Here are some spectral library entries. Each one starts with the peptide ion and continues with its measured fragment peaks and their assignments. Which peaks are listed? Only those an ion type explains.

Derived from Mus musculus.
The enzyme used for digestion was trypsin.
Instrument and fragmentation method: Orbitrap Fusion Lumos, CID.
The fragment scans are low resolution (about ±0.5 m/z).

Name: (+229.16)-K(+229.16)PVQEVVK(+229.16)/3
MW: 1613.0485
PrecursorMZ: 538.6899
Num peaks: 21
294.26 26 b1++
376.21 36 y1+
377.37 6 y1+ isotope
392.31 23 b3++
456.33 49 b4++
475.26 49 y2+
476.15 10 y2+ isotope
514.13 15 y7++
520.93 100 b5++
532.91 27 precursor-H2O+++
556.41 7 y3-H2O+
559.33 6 a1+
570.39 63 b6++
574.37 32 y3+
575.36 6 y3+ isotope
587.38 37 b1+
619.94 24 b7++
703.40 23 y4+
831.42 15 y5+
1027.54 24 y7+
1028.54 10 y7+ isotope
ID confidence: secure, 99%

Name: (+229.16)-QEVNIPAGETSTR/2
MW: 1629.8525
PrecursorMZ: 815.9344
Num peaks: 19
330.30 9 a1+
358.15 19 b1+
459.22 13 a2+
464.20 24 y4+
487.23 40 b2+
586.33 27 b3+
700.33 100 b4+
701.35 10 b4+ isotope
721.32 8 y7+
807.17 39 precursor-H2O++
931.50 17 y9+
981.60 7 b7+
1045.51 31 y10+
1046.51 10 y10+ isotope
1144.56 45 y11+
1167.66 24 b9+
1273.58 35 y12+
1274.73 7 y12+ isotope
1456.68 9 b12+
ID confidence: secure, 99%

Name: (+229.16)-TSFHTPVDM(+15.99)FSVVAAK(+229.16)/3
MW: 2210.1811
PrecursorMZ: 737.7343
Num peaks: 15
376.22 59 y1+
377.08 17 y1+ isotope
447.29 65 y2+
518.34 75 y3+
617.40 75 y4+
631.31 23 b9++
702.39 36 b4+
704.83 73 y11++ or b10++
716.51 94 y5+
755.80 20 y12++
797.78 24 b12++
803.42 71 b5+ or y6+
847.56 97 b13++
883.05 100 b14++
918.54 24 b15++
ID confidence: secure, 99%

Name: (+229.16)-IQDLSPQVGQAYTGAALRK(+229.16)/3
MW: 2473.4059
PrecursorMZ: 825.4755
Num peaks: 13
376.22 20 y1+
586.37 70 b3+
699.41 22 b4+
768.40 25 b5-H2O+
786.51 62 b5+
888.65 23 y15++
936.36 19 y16-H2O++
944.92 100 y16++
945.56 67 y7+
1002.59 27 y17++
1050.11 23 b18++
1066.78 41 y18++
1364.80 20 y11+
ID confidence: secure, 99%

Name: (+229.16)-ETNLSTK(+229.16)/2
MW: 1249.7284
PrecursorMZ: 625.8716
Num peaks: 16
331.25 15 a1+
359.14 28 b1+
376.28 22 y1+
460.19 10 b2+
477.27 21 y2+
564.32 40 y3+
574.25 28 b3+
575.26 8 b3+ isotope
617.10 100 precursor-H2O++
677.34 20 y4+
687.35 23 b4+
774.37 17 b5+
791.48 16 y5+
875.42 13 b6+
892.49 48 y6+
893.45 27 y6+ isotope
ID confidence: secure, 99%